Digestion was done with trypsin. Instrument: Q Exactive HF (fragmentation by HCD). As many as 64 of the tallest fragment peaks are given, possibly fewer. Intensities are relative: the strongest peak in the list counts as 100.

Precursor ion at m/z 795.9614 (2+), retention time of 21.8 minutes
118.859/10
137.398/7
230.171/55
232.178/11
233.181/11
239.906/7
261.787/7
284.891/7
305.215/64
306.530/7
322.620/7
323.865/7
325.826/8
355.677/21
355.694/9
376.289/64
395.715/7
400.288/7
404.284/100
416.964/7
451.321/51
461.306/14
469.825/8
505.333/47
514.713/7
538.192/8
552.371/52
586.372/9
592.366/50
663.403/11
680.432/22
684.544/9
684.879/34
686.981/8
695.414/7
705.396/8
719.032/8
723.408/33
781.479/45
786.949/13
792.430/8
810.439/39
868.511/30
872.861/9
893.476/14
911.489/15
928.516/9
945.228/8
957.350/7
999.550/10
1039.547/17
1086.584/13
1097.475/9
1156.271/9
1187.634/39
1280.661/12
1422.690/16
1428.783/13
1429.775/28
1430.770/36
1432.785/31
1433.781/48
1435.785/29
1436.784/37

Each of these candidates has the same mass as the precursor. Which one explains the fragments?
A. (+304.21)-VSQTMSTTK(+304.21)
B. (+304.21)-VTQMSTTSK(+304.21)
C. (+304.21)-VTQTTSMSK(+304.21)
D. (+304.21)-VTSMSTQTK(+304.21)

D = (+304.21)-VTSMSTQTK(+304.21).

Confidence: secure, 99%
Matched peaks: 305.22 = cleaved tag, 376.29 = a1+, 404.28 = b1+, 451.32 = y1+, 505.33 = b2+, 552.37 = y2+, 592.37 = b3+, 663.40 = y3-NH3+, 680.43 = y3+, 695.41 = a4+, 705.40 = b4-H2O+, 723.41 = b4+, 781.48 = y4+, 786.95 = p-H2O++, 792.43 = b5-H2O+, 810.44 = b5+, 868.51 = y5+, 893.48 = b6-H2O+, 911.49 = b6+, 999.55 = y6+, 1039.55 = b7+, 1086.58 = y7+, 1187.63 = y8+